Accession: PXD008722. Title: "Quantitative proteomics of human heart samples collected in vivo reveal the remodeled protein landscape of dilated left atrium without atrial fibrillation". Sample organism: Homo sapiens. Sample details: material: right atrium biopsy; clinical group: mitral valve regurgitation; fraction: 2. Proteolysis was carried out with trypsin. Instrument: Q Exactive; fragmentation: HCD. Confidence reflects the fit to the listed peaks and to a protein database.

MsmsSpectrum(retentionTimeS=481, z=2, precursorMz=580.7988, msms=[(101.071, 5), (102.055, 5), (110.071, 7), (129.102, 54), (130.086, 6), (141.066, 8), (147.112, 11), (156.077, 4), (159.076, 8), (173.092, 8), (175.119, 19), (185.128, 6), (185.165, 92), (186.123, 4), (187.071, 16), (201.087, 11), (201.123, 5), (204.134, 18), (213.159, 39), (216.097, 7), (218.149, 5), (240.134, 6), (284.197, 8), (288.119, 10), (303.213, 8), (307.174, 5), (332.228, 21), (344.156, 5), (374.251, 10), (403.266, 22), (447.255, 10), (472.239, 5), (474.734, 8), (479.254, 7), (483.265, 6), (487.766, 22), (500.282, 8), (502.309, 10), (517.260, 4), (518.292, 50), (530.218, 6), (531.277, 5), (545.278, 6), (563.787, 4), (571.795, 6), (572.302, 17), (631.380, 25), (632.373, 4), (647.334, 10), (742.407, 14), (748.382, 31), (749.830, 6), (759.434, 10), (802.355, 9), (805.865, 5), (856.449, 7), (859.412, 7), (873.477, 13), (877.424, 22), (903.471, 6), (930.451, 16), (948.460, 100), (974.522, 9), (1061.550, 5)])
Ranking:
* ADTNQLADKGK	99%
Chemical formula: C47H81N15O19
Monoisotopic mass: 1159.5833 Da
Precursor mass error: -0.2 ppm
Matched intensity: 39%
Backbone bonds with an ion: 10 of 10
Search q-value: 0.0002
Protein: Trans-Golgi network integral membrane protein 2 (TGOLN2, O43493)
Residues: 278-288
Protein's organism: Homo sapiens
Neutral mass: 1159.583 Da
Order not shown by the fragments: none
Fragment ions:
| m/z | ion |
|---|---|
| 101.071 | imm(Q) |
| 129.102 | y1-18 |
| 130.086 | y1-17 |
| 147.112 | y1 |
| 159.076 | a2 |
| 186.123 | y2-18 |
| 187.071 | b2 |
| 204.134 | y2 |
| 288.119 | b3 |
| 332.228 | y3 |
| 344.156 | internal TNQ |
| 447.255 | y4 |
| 479.254 | y9-17(2+) |
| 487.766 | y9(2+) |
| 500.282 | y5-18 |
| 518.292 | y5 |
| 530.218 | b5 |
| 545.278 | y10(2+) |
| 571.795 | precursor-18(2+) |
| 631.380 | y6 |
| 742.407 | y7-17 |
| 759.434 | y7 |
| 856.449 | y8-17 |
| 873.477 | y8 |
| 974.522 | y9 |